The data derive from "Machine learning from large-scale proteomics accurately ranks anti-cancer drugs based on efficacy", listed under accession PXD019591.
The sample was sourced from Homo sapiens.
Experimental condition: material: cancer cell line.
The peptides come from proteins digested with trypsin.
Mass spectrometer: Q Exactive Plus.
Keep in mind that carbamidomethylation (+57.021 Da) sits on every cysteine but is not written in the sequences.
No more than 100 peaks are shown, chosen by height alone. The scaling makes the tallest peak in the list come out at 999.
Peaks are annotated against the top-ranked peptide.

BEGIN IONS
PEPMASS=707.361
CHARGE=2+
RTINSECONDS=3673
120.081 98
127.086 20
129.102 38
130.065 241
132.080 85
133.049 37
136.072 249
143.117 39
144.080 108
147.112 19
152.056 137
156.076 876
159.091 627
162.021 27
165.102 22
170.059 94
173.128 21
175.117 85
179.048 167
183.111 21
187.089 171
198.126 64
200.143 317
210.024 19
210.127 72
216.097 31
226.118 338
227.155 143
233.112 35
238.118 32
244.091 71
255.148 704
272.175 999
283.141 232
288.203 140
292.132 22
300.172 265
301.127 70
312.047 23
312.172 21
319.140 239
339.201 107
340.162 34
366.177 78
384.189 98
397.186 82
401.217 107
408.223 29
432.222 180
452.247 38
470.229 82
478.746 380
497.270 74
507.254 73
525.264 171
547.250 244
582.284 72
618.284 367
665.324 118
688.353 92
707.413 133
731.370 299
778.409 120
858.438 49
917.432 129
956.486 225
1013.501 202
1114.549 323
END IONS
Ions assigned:
ion	m/z
y1	156.076
y2	319.140
y3	432.222
y4	547.250
y5	618.284
y6	731.370
y8	956.486
y8^2+	478.746
y9	1013.501
y9^2+	507.254
y10	1114.549
b2	300.172
b3	401.217
y2-H2O	301.127
y8-NH3^2+	470.229
a2	272.175
internal-PQ	226.118
internal-GPQ	283.141
internal-PQL	339.201
internal-TGPQ	384.189
internal-PQLAD	525.264
immonium W	159.091
Best hit: WLTGPQLADLYH
Match confidence: 99%
Theoretical neutral mass: 1412.7089 Da
Cleavages seen: 9 of 11
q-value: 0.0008
From protein: Enolase 1 (ENO1, P00924)
Location: 273-284
Organism: Saccharomyces cerevisiae
Specificity: one end was not made by the enzyme